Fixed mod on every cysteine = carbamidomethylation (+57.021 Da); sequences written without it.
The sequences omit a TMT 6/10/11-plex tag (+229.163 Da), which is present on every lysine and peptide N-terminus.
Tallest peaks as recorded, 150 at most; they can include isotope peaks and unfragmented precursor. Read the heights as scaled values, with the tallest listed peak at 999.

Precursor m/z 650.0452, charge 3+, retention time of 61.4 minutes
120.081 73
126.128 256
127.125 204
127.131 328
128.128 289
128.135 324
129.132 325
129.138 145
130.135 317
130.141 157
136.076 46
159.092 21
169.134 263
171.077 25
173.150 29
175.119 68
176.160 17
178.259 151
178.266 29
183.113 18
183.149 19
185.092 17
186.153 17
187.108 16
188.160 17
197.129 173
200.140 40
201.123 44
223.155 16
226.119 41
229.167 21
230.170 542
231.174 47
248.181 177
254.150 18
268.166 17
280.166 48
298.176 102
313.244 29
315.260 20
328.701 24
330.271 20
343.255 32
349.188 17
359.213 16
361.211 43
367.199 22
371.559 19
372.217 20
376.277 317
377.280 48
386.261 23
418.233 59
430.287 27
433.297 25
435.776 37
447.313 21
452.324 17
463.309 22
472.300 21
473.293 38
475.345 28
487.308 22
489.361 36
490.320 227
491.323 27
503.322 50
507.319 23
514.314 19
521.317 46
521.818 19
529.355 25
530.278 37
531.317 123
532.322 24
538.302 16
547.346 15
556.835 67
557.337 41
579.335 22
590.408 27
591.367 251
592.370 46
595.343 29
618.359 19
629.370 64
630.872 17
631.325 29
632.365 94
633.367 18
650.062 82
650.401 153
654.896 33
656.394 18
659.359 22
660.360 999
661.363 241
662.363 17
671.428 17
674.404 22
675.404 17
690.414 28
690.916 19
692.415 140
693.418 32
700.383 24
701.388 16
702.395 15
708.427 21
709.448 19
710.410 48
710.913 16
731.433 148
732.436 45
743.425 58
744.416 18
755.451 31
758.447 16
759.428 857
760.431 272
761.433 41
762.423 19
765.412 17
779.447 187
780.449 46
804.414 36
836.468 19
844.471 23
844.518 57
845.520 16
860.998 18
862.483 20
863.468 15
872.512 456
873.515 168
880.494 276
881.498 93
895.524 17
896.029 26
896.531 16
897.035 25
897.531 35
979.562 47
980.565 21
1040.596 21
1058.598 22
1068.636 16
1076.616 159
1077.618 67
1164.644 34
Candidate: MGLEVIPVTSTTNK (prob. 0.99)
Modifications: only the fixed ones
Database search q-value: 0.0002
Residues the ladder does not order: none
Labelled peaks: 126.128 -> reporter ion, 127.125 -> reporter ion, 127.131 -> reporter ion, 128.128 -> reporter ion, 128.135 -> reporter ion, 129.132 -> reporter ion, 129.138 -> reporter ion, 130.135 -> reporter ion, 130.141 -> reporter ion, 169.134 -> int(PV-CO), 183.113 -> int(VT-H2O), 197.129 -> int(PV), 201.123 -> int(VT), 230.170 -> intact tag, 231.174 -> intact tag 13C, 280.166 -> int(PVT-H2O), 298.176 -> int(PVT), 361.211 -> b1+, 376.277 -> y1+, 377.280 -> y1+ 13C, 418.233 -> b2+, 473.293 -> y2-NH3+, 490.320 -> y2+, 491.323 -> y2+ 13C, 503.322 -> a3+, 531.317 -> b3+, 532.322 -> b3+ 13C, 591.367 -> y3+, 592.370 -> y3+ 13C, 632.365 -> a4+, 633.367 -> a4+ 13C, 660.360 -> b4+, 661.363 -> b4+ 13C, 662.363 -> b4+ 13C2, 674.404 -> y4-H2O+, 675.404 -> y4-H2O+ 13C, 692.415 -> y4+, 693.418 -> y4+ 13C, 731.433 -> a5+, 732.436 -> a5+ 13C, 759.428 -> b5+, 760.431 -> b5+ 13C, 761.433 -> b5+ 13C2, 762.423 -> y5-NH3+, 779.447 -> y5+, 780.449 -> y5+ 13C, 844.518 -> a6+, 845.520 -> a6+ 13C, 862.483 -> y6-H2O+, 863.468 -> y6-NH3+, 872.512 -> b6+, 873.515 -> b6+ 13C, 880.494 -> y6+, 881.498 -> y6+ 13C, 979.562 -> y7+, 980.565 -> y7+ 13C, 1058.598 -> y8-H2O+, 1068.636 -> b8+, 1076.616 -> y8+, 1077.618 -> y8+ 13C

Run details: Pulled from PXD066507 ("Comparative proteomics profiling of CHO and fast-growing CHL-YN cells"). The sample was prepared from Cricetulus griseus. Conditions of this sample: tmt channels: CHO-K1-IgG cells, CHL-YN-IgG cells, lung tissue (triplicates); fraction: 12. The enzyme used for digestion was trypsin. Run on Orbitrap Fusion Lumos, fragmented with HCD.